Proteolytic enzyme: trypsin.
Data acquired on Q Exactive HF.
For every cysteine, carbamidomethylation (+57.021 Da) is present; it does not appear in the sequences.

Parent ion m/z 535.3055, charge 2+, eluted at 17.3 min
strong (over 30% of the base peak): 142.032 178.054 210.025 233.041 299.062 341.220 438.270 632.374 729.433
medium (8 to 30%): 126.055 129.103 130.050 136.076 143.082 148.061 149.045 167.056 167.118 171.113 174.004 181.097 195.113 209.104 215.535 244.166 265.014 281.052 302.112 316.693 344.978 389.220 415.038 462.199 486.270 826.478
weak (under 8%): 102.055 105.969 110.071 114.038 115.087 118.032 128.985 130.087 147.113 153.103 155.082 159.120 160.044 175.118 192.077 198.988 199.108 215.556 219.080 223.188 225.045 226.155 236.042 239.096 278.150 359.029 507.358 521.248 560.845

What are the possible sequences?
  AATPPPPPPPK: 99%

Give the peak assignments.
a2 (115.087), y1-18 (129.103), y1-17 (130.087), b2 (143.082), y1 (147.113), y2-18 (226.155), y2 (244.166), y6(2+) (316.693), y3 (341.220), int PPPP (389.220), y4 (438.270), int PPPPP (486.270), y6 (632.374), y7 (729.433), y8 (826.478)

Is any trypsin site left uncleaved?
It has none.

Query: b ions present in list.
b2.

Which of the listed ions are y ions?
y1, y2, y3, y4, y6, y7 and y8.

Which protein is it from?
Stress-induced-phosphoprotein 1 (Stip1, Q60864), residues 196 to 206.